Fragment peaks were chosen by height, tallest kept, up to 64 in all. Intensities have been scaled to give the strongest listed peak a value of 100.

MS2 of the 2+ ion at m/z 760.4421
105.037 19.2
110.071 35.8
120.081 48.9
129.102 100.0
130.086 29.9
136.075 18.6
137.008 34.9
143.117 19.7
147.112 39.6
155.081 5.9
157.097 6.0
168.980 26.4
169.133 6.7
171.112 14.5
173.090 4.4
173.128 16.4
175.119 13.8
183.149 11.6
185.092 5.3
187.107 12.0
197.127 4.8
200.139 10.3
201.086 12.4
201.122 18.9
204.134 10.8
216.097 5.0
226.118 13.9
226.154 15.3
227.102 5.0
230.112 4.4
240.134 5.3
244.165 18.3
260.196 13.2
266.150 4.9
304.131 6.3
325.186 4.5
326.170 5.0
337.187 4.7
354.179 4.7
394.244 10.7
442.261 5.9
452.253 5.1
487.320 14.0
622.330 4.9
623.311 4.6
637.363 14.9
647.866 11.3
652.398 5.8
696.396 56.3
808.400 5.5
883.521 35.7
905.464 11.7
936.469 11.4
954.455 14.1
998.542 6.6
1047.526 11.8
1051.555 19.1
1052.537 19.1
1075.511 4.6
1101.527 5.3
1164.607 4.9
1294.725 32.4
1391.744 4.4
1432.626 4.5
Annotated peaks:
m/z 147.11: y1
m/z 260.20: y2
m/z 487.32: y4
m/z 883.52: y8
m/z 442.26: y8²⁺
m/z 998.54: y9
m/z 1294.73: y12
m/z 647.87: y12²⁺
m/z 696.40: y13²⁺
m/z 226.15: b2
m/z 394.24: b4
m/z 637.36: b6
m/z 129.10: y1-H2O
m/z 130.09: y1-NH3
m/z 622.33: b12-NH3²⁺
m/z 266.15: internal PPA
m/z 326.17: internal DPL
ID: KPPAKDPLADLNIK
Confidence in the match: firm, 99%
PTMs: none
Bonds covered: 8 of 13
Order taken from the database: P3-A4, P7-D10, L11-N12

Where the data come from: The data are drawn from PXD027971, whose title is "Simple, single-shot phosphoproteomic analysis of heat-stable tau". Organisms in this study: Macaca mulatta and Rattus norvegicus. Conditions of this sample: material: dorsolateral prefrontal cortex; time: 15.5 years of age; age group: young; extract: heat-stable fraction, total lysate (unenriched). Proteolytic enzyme: trypsin. Instrument of acquisition: Q Exactive.